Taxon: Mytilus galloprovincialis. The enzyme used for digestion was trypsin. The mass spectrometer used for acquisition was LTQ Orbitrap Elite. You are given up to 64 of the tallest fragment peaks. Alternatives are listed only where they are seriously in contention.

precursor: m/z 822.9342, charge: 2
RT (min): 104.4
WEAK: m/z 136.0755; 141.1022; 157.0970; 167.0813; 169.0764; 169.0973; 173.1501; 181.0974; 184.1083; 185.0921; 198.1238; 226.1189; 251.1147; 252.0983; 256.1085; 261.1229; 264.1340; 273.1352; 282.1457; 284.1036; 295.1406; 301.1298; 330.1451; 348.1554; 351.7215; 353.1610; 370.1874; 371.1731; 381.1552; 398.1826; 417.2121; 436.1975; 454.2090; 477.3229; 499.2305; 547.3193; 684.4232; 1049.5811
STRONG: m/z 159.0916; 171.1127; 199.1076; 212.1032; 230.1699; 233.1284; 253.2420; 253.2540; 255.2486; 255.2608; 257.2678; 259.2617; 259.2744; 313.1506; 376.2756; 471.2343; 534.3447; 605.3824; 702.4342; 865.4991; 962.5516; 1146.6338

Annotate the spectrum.
376.2756 (y1 +K(+229.16)), 477.3229 (y2 +T), 534.3447 (y3 +G), 605.3824 (y4 +A), 702.4342 (y5 +P), 865.4991 (y6 +Y), 962.5516 (y7 +P), 1049.5811 (y8 +S), 1146.6338 (y9 +P), 199.1076 (b2 +TP), 313.1506 (b3 +N), 499.2305 (b4 +W), 684.4232 (y5-H2O), 181.0974 (b2-H2O), 295.1406 (b3-H2O), 171.1127 (a2), 471.2343 (a4), 141.1022 (int(PA-CO)), 157.0970 (int(PS-CO)), 167.0813 (int(PS-H2O)), 169.0973 (int(PA)), 184.1083 (int(PN-CO)), 185.0921 (int(PS)), 212.1032 (int(PN)), 226.1189 (int(PAG)), 233.1284 (int(PY-CO)), 261.1229 (int(PY)), 264.1340 (int(PSP-H2O)), 273.1352 (int(NW-CO)), 282.1457 (int(PSP)), 301.1298 (int(NW)), 330.1451 (int(SPY-H2O)), 348.1554 (int(SPY)), 353.1610 (int(WPS-H2O)), 371.1731 (int(WPS)), 398.1826 (int(PNW)), 136.0755 (immonium Y), 159.0916 (immonium W), 230.1699 (intact tag)

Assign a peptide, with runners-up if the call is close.
TPNWPSPYPAGTK(+229.16)
ID confidence: firm, 99%

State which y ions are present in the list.
y1, y2, y3, y4, y5, y6, y7, y8 and y9.

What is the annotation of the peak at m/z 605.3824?
m/z 605.3824 is y4: the last 4 residues (AGTK), charge 1+.

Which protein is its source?
Metalloendopeptidase (MGAL_10B008861, A0A8B6E1G7), residues 161 to 173; the same sequence is also encoded elsewhere (other genes: 1).

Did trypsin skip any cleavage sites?
None present.